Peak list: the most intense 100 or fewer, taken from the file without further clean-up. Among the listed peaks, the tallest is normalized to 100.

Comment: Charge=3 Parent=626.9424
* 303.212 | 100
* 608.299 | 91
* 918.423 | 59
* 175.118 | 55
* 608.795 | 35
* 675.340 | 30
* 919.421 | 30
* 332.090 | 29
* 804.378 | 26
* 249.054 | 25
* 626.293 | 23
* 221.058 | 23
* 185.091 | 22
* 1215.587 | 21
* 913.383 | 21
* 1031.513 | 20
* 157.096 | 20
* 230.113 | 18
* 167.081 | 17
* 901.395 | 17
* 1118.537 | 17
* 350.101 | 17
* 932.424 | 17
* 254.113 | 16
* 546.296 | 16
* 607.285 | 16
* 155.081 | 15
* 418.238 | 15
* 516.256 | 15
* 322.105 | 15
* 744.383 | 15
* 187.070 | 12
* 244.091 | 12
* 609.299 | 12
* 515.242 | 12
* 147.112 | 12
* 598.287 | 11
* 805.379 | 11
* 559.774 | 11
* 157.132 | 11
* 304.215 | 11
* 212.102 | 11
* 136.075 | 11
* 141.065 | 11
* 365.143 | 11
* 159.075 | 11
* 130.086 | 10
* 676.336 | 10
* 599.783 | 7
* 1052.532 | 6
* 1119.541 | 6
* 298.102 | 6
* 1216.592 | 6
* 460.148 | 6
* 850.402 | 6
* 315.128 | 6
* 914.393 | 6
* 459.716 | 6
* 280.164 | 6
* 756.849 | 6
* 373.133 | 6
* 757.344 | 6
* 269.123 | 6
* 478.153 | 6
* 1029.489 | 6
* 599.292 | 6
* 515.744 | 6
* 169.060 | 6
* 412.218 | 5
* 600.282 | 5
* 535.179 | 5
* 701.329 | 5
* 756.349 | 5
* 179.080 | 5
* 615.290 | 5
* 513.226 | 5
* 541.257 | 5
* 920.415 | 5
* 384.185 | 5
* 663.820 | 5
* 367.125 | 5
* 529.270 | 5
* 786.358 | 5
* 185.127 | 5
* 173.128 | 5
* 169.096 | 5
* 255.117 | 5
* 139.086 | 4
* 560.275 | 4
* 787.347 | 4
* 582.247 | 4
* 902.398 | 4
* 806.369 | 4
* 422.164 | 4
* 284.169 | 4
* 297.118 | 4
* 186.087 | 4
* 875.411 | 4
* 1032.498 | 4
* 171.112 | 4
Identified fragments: 175.118 (y1), 303.212 (y2), 418.238 (y3), 546.296 (y4), 675.340 (y5), 804.378 (y6), 918.423 (y7), 459.716 (y7 2+), 1031.513 (y8), 516.256 (y8 2+), 1118.537 (y9), 559.774 (y9 2+), 1215.587 (y10), 608.299 (y10 2+), 701.329 (y12 2+), 249.054 (b2), 350.101 (b3), 478.153 (b4), 535.179 (b5), 529.270 (y4-NH3), 786.358 (y6-H2O), 787.347 (y6-NH3), 901.395 (y7-NH3), 599.783 (y10-NH3 2+), 663.820 (y11-H2O 2+), 756.349 (y13-H2O 2+), 756.849 (y13-NH3 2+), 332.090 (b3-H2O), 460.148 (b4-H2O), 221.058 (a2), 322.105 (a3), 157.096 (internal-PS-CO), 159.075 (internal-GE-CO), 167.081 (internal-PS-H2O), 169.060 (internal-GE-H2O), 185.091 (internal-PS), 186.087 (internal-QG), 187.070 (internal-GE), 212.102 (internal-TQ-H2O), 230.113 (internal-TQ), 244.091 (internal-NE), 297.118 (internal-QGE-H2O), 315.128 (internal-QGE), 373.133 (internal-NEE), 384.185 (internal-PTQG), 412.218 (internal-PSLN), 513.226 (internal-PTQGE), 541.257 (internal-PSLNE), 304.215 (y2 13C), 560.275 (y9 2+ 13C), 600.282 (y10-NH3 2+ 13C), 608.795 (y10 2+ 13C), 609.299 (y10 2+ 13C2), 757.344 (y13-NH3 2+ 13C), 805.379 (y6 13C), 902.398 (y7-NH3 13C), 919.421 (y7 13C), 1119.541 (y9 13C), 1216.592 (y10 13C)
Best candidate: C[Trioxidation]PTQGEPSLNEEQDKR
Estimated confidence: 0.85
Modifications: trioxidation on C1; Chemical formula: C73H119N23O33S; Explained intensity: 74%; Observed mass: 1877.805 Da

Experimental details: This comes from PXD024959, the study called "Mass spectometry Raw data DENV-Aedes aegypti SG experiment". Organisms in this study: Aedes aegypti and Dengue virus. Cleavage enzyme: trypsin.